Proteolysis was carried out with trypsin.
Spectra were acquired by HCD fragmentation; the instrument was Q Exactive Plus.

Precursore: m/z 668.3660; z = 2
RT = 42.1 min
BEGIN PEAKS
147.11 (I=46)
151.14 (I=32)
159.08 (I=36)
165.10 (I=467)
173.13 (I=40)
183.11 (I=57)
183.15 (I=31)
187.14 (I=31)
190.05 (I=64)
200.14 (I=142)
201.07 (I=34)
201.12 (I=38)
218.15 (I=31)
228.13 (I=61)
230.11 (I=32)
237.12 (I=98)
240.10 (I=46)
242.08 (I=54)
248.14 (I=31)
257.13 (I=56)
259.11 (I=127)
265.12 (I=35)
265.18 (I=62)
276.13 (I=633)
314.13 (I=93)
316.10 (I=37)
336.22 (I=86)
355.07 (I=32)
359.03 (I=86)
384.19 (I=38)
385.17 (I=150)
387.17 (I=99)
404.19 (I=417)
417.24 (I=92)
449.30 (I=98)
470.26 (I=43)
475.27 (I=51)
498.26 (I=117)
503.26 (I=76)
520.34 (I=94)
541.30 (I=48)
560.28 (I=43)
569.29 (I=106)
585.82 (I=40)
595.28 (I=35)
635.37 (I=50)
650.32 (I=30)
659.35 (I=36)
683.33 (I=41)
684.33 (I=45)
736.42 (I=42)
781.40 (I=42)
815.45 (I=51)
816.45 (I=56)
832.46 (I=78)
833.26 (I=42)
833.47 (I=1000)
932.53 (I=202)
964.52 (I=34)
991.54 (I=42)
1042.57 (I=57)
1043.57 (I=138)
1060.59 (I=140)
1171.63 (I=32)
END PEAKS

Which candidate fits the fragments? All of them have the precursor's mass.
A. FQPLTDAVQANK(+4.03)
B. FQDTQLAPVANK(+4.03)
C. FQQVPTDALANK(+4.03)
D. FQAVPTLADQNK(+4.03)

FQQVPTDALANK(+4.03), labeled C.

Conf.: 99%
Fragment ions:
833.47  y8
276.13  b2
404.19  b3
932.53  y9
385.17  int PTDA
200.14  int QV-CO
1060.59  y10
1043.57  y10-NH3
259.11  b2-NH3
498.26  int PTDAL
569.29  int PTDALA
387.17  b3-NH3
449.30  y4
520.34  y5
314.13  int PTD
417.24  y8++
336.22  y3
503.26  b4
265.18  y2
228.13  int QV
1042.57  y10-H2O
257.13  int QQ
816.45  y8-NH3
815.45  y8-H2O
475.27  a4
635.37  y6
684.33  b6-NH3
736.42  y7
585.82  y11-H2O++
151.14  y1
1171.63  y11-NH3
248.14  a2